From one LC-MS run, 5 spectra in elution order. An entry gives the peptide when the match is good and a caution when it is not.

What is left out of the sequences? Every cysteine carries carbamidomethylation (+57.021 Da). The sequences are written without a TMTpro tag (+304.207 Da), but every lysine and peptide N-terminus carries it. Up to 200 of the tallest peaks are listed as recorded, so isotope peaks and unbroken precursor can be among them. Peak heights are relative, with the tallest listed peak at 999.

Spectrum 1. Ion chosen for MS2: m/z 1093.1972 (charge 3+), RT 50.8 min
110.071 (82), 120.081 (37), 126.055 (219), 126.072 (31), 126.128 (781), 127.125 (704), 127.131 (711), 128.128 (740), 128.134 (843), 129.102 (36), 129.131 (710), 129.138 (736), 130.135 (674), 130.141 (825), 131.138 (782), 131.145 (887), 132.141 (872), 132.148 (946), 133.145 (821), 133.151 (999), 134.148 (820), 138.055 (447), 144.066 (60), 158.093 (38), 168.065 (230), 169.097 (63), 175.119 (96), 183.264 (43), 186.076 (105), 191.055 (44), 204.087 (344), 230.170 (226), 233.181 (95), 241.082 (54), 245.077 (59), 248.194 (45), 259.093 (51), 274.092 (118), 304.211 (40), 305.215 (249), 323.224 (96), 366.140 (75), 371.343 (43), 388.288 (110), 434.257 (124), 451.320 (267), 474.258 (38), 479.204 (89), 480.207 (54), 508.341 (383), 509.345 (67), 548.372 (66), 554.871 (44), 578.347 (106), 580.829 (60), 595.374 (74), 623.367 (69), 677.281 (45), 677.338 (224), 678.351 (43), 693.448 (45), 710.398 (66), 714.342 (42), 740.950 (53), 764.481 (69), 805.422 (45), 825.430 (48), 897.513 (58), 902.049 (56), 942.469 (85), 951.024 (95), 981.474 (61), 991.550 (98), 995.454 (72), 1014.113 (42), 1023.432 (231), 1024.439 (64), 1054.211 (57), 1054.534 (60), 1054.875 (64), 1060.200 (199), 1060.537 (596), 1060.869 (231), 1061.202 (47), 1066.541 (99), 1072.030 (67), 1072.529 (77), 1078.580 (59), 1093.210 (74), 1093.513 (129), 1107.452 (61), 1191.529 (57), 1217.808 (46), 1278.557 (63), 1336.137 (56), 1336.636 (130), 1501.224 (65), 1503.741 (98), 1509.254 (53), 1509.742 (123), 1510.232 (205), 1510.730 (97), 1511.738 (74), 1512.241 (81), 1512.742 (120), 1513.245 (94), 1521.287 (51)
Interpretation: EQDCGEPASPAASISRLS(ph)GEQVDGK isolated at M+1 (30%); or EQDCGEPASPAAS(ph)ISRLSGEQVDGK isolated at M+1 (30%); or EQDCGEPASPAASIS(ph)RLSGEQVDGK isolated at M+1 (25%)
These differ only in where the modification sits.
Peak annotations (first sequence): 126.128 reporter; 127.125 reporter; 127.131 reporter; 128.128 reporter; 128.134 reporter; 129.131 reporter; 129.138 reporter; 130.135 reporter; 130.141 reporter; 131.138 reporter; 131.145 reporter; 132.141 reporter; 132.148 reporter; 133.145 reporter; 133.151 reporter; 134.148 reporter; 305.215 tag ion; 434.257 b1; 451.320 y1; 508.341 y2; 509.345 y2 M+1; 623.367 y3; 677.338 b3; 951.024 y16-H3PO4²⁺; 1023.432 b6; 1024.439 b6 M+1; 1060.200 parent-H3PO4³⁺; 1060.537 parent-H3PO4³⁺ M+1; 1060.869 parent-H3PO4³⁺ M+2; 1061.202 parent-H3PO4³⁺ M+3; 1072.030 b18-H3PO4²⁺; 1072.529 b18-H3PO4²⁺ M+1; 1078.580 y19-H3PO4²⁺; 1191.529 b8; 1278.557 b9; 1336.137 b23-H3PO4²⁺; 1336.636 b23-H3PO4²⁺ M+1

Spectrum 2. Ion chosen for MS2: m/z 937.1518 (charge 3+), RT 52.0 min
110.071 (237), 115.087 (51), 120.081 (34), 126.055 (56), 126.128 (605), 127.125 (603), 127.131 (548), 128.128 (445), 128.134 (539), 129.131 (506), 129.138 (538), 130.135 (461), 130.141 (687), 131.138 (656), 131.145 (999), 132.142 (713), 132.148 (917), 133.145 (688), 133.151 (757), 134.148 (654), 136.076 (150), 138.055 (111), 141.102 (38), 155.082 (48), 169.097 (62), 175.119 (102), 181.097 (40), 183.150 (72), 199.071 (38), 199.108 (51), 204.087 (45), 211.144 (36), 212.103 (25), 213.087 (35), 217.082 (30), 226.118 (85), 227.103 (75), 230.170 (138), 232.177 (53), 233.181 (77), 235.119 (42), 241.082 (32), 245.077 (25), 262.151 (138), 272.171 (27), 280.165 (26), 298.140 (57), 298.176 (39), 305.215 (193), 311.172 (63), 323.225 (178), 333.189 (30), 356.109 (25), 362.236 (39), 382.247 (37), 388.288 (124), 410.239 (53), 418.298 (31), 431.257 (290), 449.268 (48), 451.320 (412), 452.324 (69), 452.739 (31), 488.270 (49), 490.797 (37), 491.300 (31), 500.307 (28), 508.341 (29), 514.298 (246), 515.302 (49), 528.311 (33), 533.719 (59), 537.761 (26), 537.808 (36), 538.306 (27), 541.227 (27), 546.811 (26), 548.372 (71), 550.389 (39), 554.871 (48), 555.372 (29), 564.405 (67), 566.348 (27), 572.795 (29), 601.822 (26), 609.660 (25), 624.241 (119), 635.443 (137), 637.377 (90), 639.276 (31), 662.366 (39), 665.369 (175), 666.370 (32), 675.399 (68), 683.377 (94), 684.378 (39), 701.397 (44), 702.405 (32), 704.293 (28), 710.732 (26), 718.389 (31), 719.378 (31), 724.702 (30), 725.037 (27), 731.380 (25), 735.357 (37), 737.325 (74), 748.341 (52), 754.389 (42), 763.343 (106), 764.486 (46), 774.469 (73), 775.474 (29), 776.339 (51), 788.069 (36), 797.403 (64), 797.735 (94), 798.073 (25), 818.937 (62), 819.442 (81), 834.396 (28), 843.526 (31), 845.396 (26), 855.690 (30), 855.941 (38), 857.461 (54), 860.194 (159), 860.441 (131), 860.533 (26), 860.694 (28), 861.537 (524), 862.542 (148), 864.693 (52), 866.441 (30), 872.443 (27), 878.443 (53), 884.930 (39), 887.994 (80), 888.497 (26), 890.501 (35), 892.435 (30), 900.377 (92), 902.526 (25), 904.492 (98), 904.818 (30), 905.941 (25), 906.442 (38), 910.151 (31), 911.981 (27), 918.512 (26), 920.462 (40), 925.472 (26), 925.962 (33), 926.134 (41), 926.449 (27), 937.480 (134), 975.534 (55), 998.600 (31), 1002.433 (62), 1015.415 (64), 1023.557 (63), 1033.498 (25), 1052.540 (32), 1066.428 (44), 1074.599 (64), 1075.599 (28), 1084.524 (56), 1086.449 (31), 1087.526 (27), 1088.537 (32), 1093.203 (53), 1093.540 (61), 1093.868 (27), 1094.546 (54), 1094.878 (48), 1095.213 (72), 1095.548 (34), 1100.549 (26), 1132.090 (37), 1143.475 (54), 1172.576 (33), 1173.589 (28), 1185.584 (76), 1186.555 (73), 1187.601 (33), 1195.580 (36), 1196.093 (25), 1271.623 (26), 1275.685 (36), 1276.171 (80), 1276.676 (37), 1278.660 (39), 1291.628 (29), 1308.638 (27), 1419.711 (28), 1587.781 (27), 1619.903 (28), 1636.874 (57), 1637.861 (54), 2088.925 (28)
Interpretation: GS(ph)PHPGVGVPTYYNHPEALK isolated at M+1 (99%)
Peak annotations: 110.071 imm(H); 126.128 reporter; 127.125 reporter; 127.131 reporter; 128.128 reporter; 128.134 reporter; 129.131 reporter; 129.138 reporter; 130.135 reporter; 130.141 reporter; 131.138 reporter; 131.145 reporter; 132.142 reporter; 132.148 reporter; 133.145 reporter; 133.151 reporter; 134.148 reporter; 136.076 imm(Y); 280.165 VPT-H2O internal; 298.140 PEA internal; 298.176 VPT internal; 305.215 tag ion; 311.172 PGVG internal; 333.189 b4-H3PO4²⁺; 362.236 b1; 410.239 PGVGV internal; 431.257 b2-H3PO4; 451.320 y1; 452.324 y1 M+1; 488.270 b8-H3PO4²⁺; 490.797 y6-H2O²⁺; 491.300 y6-H2O²⁺ M+1; 528.311 b3-H3PO4; 537.808 b9-H3PO4²⁺; 538.306 b9-H3PO4²⁺ M+1; 564.405 y2; 635.443 y3; 639.276 PTYYN internal; 665.369 b4-H3PO4; 666.370 b4-H3PO4 M+1; 718.389 b12-H3PO4²⁺; 763.343 b4; 764.486 y4; 776.339 PTYYNH internal; 818.937 y11²⁺; 819.442 b6-H3PO4; 843.526 y5-H2O; 861.537 y5; 862.542 y5 M+1; 918.512 b7-H3PO4; 925.472 b15-H3PO4²⁺; 975.534 b8-H3PO4; 998.600 y6; 1023.557 y16²⁺; 1074.599 b9-H3PO4; 1075.599 b9-H3PO4 M+1; 1132.090 y18-NH3²⁺; 1172.576 b9; 1173.589 b9 M+1; 1636.874 y11

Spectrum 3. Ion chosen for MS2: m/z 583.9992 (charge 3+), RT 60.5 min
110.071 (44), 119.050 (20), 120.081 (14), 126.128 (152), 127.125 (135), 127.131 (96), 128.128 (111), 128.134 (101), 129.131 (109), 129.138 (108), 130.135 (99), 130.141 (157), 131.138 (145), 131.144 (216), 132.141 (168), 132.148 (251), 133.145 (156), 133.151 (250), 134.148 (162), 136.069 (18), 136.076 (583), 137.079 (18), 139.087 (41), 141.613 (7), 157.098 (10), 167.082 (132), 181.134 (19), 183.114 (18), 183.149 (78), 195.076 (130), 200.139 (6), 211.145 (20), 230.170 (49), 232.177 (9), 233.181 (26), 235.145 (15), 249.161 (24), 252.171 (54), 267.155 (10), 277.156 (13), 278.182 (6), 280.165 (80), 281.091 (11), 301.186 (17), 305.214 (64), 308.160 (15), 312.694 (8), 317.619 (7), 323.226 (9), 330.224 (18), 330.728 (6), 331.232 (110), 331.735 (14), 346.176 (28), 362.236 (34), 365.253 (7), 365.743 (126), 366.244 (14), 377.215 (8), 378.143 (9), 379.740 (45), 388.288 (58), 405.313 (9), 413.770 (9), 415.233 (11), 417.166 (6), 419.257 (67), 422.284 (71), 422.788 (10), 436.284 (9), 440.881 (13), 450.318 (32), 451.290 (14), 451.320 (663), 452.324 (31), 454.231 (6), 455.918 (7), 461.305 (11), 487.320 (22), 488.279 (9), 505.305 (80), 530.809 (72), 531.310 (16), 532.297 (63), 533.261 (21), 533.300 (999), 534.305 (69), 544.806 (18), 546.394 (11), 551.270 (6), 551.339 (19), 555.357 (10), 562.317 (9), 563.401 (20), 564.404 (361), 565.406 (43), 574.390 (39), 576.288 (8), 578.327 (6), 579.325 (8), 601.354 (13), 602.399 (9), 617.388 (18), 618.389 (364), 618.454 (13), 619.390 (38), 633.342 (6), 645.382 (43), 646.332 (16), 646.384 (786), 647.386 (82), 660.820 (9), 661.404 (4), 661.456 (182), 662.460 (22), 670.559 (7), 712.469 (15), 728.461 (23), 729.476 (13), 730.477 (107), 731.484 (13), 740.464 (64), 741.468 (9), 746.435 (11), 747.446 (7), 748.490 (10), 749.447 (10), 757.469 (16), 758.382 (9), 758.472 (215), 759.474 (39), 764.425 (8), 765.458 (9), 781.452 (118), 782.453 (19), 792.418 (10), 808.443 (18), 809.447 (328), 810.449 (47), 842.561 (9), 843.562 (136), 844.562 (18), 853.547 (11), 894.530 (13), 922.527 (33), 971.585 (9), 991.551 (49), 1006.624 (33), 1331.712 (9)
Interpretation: GGNIYIS(ph)PLK (99%)
Peak annotations: 126.128 reporter; 127.125 reporter; 127.131 reporter; 128.128 reporter; 128.134 reporter; 129.131 reporter; 129.138 reporter; 130.135 reporter; 130.141 reporter; 131.138 reporter; 131.144 reporter; 132.141 reporter; 132.148 reporter; 133.145 reporter; 133.151 reporter; 134.148 reporter; 136.076 imm(Y); 137.079 imm(Y) M+1; 183.149 PL-CO internal; 211.145 PL internal; 249.161 IY-CO internal; 277.156 IY internal; 281.091 IS(ph) internal; 305.214 tag ion; 331.232 y3²⁺; 331.735 y3²⁺ M+1; 362.236 b1; 365.743 y4-H3PO4²⁺; 366.244 y4-H3PO4²⁺ M+1; 378.143 IS(ph)P internal; 419.257 b2; 422.284 y5-H3PO4²⁺; 422.788 y5-H3PO4²⁺ M+1; 451.320 y1; 452.324 y1 M+1; 505.305 a3; 533.300 b3; 534.305 b3 M+1; 546.394 y2-H2O; 551.339 parent-H3PO4³⁺; 564.404 y2; 565.406 y2 M+1; 578.327 parent-NH3³⁺; 618.389 a4; 619.390 a4 M+1; 646.384 b4; 647.386 b4 M+1; 661.456 y3; 662.460 y3 M+1; 730.477 y4-H3PO4; 731.484 y4-H3PO4 M+1; 781.452 a5; 782.453 a5 M+1; 792.418 b5-NH3; 809.447 b5; 810.449 y4-H2O; 843.562 y5-H3PO4; 844.562 y5-H3PO4 M+1; 922.527 b6; 991.551 b7-H3PO4; 1006.624 y6-H3PO4

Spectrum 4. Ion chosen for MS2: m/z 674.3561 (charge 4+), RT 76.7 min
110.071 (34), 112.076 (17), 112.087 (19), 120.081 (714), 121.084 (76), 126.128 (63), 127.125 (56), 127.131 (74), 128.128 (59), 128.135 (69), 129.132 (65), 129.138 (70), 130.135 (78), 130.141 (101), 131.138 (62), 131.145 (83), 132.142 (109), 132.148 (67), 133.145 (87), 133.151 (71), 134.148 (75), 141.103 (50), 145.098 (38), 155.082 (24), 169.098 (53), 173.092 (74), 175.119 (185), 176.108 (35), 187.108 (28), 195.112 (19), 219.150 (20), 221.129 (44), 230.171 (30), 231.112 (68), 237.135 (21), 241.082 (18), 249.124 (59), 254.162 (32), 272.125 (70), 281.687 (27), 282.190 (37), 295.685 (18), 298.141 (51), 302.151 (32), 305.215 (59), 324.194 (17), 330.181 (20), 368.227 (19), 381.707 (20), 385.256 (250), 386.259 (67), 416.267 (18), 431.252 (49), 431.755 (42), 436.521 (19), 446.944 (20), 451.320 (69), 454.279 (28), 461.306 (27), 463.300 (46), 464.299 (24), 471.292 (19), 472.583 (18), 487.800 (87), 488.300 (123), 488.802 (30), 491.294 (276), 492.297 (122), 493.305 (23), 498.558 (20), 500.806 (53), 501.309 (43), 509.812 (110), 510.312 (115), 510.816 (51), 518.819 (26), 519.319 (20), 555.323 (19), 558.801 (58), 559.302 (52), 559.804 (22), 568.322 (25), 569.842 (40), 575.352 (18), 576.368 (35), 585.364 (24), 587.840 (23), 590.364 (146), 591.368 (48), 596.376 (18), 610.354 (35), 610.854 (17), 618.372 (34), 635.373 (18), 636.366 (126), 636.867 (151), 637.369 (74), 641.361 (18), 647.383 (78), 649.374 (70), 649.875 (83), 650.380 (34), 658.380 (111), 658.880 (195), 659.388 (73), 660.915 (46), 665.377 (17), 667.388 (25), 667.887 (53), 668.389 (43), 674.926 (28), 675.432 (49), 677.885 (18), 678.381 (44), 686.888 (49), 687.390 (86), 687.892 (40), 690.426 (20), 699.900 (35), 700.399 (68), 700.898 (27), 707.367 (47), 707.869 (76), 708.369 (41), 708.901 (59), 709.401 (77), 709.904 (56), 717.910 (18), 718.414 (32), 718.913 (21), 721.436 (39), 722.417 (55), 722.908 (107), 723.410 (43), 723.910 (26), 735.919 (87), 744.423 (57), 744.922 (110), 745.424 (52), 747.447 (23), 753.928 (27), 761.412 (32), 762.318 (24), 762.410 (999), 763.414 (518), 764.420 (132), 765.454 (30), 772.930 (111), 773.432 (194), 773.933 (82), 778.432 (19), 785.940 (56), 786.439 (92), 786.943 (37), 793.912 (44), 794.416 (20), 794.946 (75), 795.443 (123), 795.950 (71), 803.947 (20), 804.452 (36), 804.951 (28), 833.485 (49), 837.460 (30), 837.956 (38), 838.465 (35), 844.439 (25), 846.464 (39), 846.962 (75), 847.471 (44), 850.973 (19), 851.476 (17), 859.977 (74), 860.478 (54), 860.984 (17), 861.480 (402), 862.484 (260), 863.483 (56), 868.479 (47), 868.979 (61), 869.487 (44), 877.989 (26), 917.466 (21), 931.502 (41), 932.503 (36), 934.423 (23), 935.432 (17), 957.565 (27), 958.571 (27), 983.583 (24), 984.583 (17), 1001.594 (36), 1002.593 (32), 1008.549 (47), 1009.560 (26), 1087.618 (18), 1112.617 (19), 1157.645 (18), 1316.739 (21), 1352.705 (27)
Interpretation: WVGDVFTATPAEPRPLTS(ph)PLR (95%); or WVGDVFTATPAEPRPLT(ph)SPLR (5%)
These differ only in where the modification sits.
Peak annotations (first sequence): 112.087 imm(R-NH3); 120.081 imm(F); 121.084 imm(F) M+1; 126.128 reporter; 127.125 reporter; 127.131 reporter; 128.128 reporter; 128.135 reporter; 129.132 reporter; 129.138 reporter; 130.135 reporter; 130.141 reporter; 131.138 reporter; 131.145 reporter; 132.142 reporter; 132.148 reporter; 133.145 reporter; 133.151 reporter; 134.148 reporter; 141.103 PA-CO internal; 145.098 TA-CO internal; 155.082 TA-H2O internal; 169.098 PA internal; 173.092 TA internal; 175.119 y1; 221.129 FT-CO internal; 231.112 FT-H2O internal; 249.124 FT internal; 254.162 PR internal; 272.125 VGD internal; 298.141 PAE internal; 305.215 tag ion; 368.227 y3-NH3; 385.256 y3; 386.259 y3 M+1; 454.279 y4-H3PO4; 463.300 a1; 464.299 PRPL internal; 491.294 b1; 492.297 b1 M+1; 493.305 b1 M+2; 509.812 y9-H3PO4²⁺; 510.312 y9-H3PO4²⁺ M+1; 510.816 y9-H3PO4²⁺ M+2; 555.323 y5-H3PO4; 558.801 y9²⁺; 559.302 y9²⁺ M+1; 559.804 y9²⁺ M+2; 590.364 b2; 591.368 b2 M+1; 647.383 b3; 658.380 y12-H3PO4²⁺; 707.367 y12²⁺; 707.869 y12²⁺ M+1; 708.369 y12²⁺ M+2; 708.901 y13-H3PO4²⁺; 709.401 y13-H3PO4²⁺ M+1; 709.904 y13-H3PO4²⁺ M+2; 744.423 y14-H3PO4²⁺; 762.410 b4; 763.414 b4 M+1; 764.420 b4 M+2; 794.946 y15-H3PO4²⁺; 795.443 y15-H3PO4²⁺ M+1; 795.950 y15-H3PO4²⁺ M+2; 833.485 a5; 861.480 b5; 862.484 b5 M+1; 863.483 b5 M+2; 868.479 y16-H3PO4²⁺; 868.979 y16-H3PO4²⁺ M+1; 869.487 y16-H3PO4²⁺ M+2; 917.466 y16²⁺; 1008.549 b6; 1009.560 b6 M+1

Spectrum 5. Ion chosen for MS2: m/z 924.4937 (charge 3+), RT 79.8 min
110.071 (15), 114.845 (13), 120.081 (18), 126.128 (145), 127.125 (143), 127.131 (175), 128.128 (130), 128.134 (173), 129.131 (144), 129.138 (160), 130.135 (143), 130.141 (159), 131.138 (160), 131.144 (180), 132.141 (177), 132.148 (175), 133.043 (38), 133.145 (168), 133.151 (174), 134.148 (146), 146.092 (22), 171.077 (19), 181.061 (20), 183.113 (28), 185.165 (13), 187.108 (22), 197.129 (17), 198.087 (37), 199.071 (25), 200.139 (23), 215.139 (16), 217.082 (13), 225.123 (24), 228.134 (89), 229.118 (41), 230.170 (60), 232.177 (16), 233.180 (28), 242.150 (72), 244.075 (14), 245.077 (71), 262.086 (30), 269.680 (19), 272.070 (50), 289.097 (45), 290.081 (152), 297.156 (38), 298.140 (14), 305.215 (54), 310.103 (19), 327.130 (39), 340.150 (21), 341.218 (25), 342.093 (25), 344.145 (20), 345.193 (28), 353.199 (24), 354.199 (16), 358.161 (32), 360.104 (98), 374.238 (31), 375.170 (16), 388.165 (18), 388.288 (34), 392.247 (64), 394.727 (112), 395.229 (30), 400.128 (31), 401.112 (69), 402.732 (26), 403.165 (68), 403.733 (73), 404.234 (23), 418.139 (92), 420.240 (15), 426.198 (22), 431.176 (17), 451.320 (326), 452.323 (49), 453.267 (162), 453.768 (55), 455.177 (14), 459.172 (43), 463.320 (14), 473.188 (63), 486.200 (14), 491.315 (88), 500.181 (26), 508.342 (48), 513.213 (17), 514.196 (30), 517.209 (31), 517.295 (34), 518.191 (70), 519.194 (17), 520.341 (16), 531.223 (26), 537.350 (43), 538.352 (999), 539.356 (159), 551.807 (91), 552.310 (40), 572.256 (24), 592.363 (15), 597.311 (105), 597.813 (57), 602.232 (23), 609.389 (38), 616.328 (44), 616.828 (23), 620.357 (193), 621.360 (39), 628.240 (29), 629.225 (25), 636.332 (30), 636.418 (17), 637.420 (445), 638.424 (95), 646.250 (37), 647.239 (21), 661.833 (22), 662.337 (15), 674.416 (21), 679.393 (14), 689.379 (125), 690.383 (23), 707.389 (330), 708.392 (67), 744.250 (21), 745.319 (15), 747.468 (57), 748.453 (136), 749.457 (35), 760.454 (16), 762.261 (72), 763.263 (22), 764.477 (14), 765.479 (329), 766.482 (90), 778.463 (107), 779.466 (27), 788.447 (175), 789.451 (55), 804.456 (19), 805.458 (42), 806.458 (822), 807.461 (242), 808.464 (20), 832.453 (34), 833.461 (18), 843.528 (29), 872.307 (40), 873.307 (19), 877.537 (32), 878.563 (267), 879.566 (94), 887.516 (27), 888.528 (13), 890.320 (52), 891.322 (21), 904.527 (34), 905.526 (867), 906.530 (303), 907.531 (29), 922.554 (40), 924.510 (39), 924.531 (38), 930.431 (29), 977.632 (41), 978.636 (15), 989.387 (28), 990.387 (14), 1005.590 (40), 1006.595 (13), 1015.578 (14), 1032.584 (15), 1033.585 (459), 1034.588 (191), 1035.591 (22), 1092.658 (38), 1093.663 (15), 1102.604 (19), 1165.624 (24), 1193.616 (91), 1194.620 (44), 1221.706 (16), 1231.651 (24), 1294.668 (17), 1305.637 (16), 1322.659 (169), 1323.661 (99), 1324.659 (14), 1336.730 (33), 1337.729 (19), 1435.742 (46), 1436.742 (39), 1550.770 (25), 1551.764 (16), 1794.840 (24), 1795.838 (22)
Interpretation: SVESVVQCEIDEDVIQVSK (99%)
Peak annotations: 126.128 reporter; 127.125 reporter; 127.131 reporter; 128.128 reporter; 128.134 reporter; 129.131 reporter; 129.138 reporter; 130.135 reporter; 130.141 reporter; 131.138 reporter; 131.144 reporter; 132.141 reporter; 132.148 reporter; 133.043 imm(C(cam)); 133.145 reporter; 133.151 reporter; 134.148 reporter; 187.108 SV internal; 199.071 ES-H2O internal; 200.139 VQ-CO internal; 217.082 ES internal; 228.134 VQ internal; 229.118 VE internal; 242.150 IQ internal; 245.077 DE internal; 262.086 CE-CO internal; 269.680 y2²⁺; 272.070 CE-H2O internal; 289.097 QC internal; 290.081 CE internal; 305.215 tag ion; 340.150 EID-H2O internal; 341.218 VIQ internal; 342.093 DED-H2O internal; 344.145 EDV internal; 358.161 EID internal; 360.104 DED internal; 374.238 y4-H2O²⁺; 388.165 VQC internal; 392.247 b1; 400.128 QCE-H2O internal; 403.165 CEI internal; 418.139 QCE internal; 451.320 y1; 452.323 y1 M+1; 459.172 DEDV internal; 463.320 a2; 473.188 IDED internal; 491.315 b2; 517.209 VQCE internal; 518.191 CEID internal; 519.194 CEID internal M+1; 520.341 y2-H2O; 531.223 QCEI internal; 538.352 y2; 539.356 y2 M+1; 592.363 a3; 620.357 b3; 621.360 b3 M+1; 637.420 y3; 638.424 y3 M+1; 679.393 a4; 689.379 b4-H2O; 690.383 b4-H2O M+1; 707.389 b4; 708.392 b4 M+1; 747.468 y4-H2O; 748.453 y4-NH3; 749.457 y4-NH3 M+1; 765.479 y4; 766.482 y4 M+1; 778.463 a5; 779.466 a5 M+1; 788.447 b5-H2O; 789.451 b5-H2O M+1; 806.458 b5; 807.461 b5 M+1; 808.464 b5 M+2; 877.537 a6; 878.563 y5; 879.566 y5 M+1; 887.516 b6-H2O; 905.526 b6; 906.530 b6 M+1; 907.531 b6 M+2; 977.632 y6; 978.636 y6 M+1; 1005.590 a7; 1006.595 a7 M+1; 1015.578 b7-H2O; 1033.585 b7; 1034.588 b7 M+1; 1035.591 b7 M+2; 1092.658 y7; 1093.663 y7 M+1; 1165.624 a8; 1193.616 b8; 1194.620 b8 M+1; 1221.706 y8; 1294.668 a9; 1305.637 b9-NH3; 1322.659 b9; 1323.661 b9 M+1; 1324.659 b9 M+2; 1336.730 y9; 1337.729 y9 M+1; 1435.742 b10; 1436.742 b10 M+1; 1550.770 b11; 1551.764 b11 M+1; 1794.840 b13; 1795.838 b13 M+1

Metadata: The biological material was derived from Homo sapiens. Sample conditions: strain: HEC-50B; material: cells; time: 12 days culture; extract: phosphopeptides (Fe-NTA enrichment); mixed conditions: wild type and MAPK14 knockout, 2D monolayer and 3D spheroid; fraction: 4. Digestion of the proteins employed trypsin. The spectra come from Orbitrap Exploris 480, and fragmentation was by HCD.